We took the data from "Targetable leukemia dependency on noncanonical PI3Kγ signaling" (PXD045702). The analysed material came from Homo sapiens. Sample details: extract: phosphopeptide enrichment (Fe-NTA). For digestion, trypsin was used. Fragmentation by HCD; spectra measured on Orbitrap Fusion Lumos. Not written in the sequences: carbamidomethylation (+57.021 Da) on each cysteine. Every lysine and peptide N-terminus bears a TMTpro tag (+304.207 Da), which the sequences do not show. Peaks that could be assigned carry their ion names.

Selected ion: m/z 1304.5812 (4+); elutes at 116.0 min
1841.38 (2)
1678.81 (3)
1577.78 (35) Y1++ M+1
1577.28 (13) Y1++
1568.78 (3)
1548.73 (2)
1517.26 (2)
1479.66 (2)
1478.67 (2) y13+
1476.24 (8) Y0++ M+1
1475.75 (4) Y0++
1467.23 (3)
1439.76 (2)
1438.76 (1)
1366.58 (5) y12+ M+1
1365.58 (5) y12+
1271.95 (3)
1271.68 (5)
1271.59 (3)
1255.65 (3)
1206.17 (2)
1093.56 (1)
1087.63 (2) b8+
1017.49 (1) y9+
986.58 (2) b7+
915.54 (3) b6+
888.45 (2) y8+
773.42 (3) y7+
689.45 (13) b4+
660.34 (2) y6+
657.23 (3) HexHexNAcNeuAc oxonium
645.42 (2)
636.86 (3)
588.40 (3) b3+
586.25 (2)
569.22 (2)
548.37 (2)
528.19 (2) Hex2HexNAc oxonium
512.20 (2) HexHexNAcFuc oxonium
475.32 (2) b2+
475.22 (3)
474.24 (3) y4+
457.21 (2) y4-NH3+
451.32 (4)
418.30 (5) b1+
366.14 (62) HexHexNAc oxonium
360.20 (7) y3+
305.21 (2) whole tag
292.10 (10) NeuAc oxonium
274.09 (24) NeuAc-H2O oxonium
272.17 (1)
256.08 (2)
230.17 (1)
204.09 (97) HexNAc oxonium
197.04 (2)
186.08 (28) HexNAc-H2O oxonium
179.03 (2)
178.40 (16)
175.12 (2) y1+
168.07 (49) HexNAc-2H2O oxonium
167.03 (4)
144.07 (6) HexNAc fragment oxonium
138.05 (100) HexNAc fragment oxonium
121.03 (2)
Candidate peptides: {"LGLTPEATN[Glycan:HexNAc5Hex5Fuc1NeuAc1]ASLLGCMEDLSVNGQR isolated at M+2": 0.90}
Molecular formula: C204[13C]7H351N39[15N]2O105S2
Monoisotopic mass: 5212.3004 Da
Share of listed intensity explained: 85%
Backbone bonds with an ion: 16 of 24
Protein: Chondroitin sulfate proteoglycan 4 (CSPG4, Q6UVK1)
Protein positions: 340-364
Protein's organism: Homo sapiens